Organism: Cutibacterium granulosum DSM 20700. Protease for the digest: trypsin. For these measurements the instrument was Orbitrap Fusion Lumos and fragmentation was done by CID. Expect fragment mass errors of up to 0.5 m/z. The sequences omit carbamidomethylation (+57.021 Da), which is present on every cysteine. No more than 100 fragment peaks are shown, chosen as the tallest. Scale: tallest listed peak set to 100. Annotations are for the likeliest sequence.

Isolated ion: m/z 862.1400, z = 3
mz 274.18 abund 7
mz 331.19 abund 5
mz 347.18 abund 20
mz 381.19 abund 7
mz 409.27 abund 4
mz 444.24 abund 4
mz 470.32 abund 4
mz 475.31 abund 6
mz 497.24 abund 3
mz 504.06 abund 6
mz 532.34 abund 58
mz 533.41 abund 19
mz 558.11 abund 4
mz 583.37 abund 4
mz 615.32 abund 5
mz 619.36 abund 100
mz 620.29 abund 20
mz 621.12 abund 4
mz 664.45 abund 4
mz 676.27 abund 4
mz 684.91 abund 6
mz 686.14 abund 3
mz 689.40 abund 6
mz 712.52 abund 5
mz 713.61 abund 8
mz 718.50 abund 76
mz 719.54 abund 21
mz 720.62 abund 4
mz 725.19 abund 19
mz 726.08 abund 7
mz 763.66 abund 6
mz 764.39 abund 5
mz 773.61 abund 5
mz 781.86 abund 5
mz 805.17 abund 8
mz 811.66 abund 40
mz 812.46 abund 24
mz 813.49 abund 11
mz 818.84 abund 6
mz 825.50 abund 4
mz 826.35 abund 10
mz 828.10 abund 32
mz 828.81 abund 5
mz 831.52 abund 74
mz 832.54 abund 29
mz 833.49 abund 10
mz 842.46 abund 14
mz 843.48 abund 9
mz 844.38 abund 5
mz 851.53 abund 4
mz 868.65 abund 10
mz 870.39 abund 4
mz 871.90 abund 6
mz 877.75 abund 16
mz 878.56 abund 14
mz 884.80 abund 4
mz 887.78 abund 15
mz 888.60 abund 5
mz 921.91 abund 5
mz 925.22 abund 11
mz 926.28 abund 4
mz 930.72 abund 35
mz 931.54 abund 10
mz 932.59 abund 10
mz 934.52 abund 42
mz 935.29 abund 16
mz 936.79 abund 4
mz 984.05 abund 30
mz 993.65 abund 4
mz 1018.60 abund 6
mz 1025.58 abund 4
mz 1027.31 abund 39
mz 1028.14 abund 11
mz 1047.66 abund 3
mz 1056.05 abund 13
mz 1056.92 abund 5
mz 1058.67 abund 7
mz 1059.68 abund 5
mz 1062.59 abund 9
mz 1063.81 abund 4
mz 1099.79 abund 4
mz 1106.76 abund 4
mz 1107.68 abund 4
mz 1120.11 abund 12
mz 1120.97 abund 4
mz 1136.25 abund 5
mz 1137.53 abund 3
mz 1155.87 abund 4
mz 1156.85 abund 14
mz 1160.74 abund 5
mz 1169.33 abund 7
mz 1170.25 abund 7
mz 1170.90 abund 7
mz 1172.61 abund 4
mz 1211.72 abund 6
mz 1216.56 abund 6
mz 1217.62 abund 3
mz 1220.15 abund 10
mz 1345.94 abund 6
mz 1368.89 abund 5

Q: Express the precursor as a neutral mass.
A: By the relation M = (m/z − 1.00728) × 3, M is 2583.398 Da.

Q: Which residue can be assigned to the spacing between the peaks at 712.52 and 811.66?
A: Here the gap is 99.14, a match for valine (V) with its residue mass of 99.07.

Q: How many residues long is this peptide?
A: 24 residues.

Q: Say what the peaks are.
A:
| m/z | ion |
|---|---|
| 619.36 | y6 |
| 718.50 | y7 |
| 831.52 | y8 |
| 532.34 | y5 |
| 811.66 | b7 |
| 1027.31 | b19++ |
| 930.72 | y9 |
| 828.10 | b15++ |
| 832.54 | y8 isotope |
| 719.54 | y7 isotope |
| 347.18 | y3 |
| 620.29 | y6 isotope |
| 533.41 | y5 isotope |
| 877.75 | b16++ |
| 887.78 | y17++ |
| 1056.05 | b20++ |
| 925.22 | b17-H2O++ |
| 931.54 | y9 isotope |
| 868.65 | b16-H2O++ |
| 1220.15 | b23++ |
| 713.61 | b13++ |
| 1058.67 | y10 |
| 475.31 | y4 |
| 684.91 | b12++ |
| 1059.68 | y10 isotope |
| 712.52 | b6 |
| 1368.89 | b12 |
| 1107.68 | b10-NH3 |
| 993.65 | y19++ |
| 1106.76 | b10-H2O |

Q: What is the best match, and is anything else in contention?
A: {"FVRPVLVPDTDEGTQVIVSGQVTK": "99%"}

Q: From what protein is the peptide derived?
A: Dehydratase (L860_01120, A0A9X5LUM1), residues 84 to 107.

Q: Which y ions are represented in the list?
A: y3, y4, y5, y6, y7, y8, y9, y10, y17 and y19.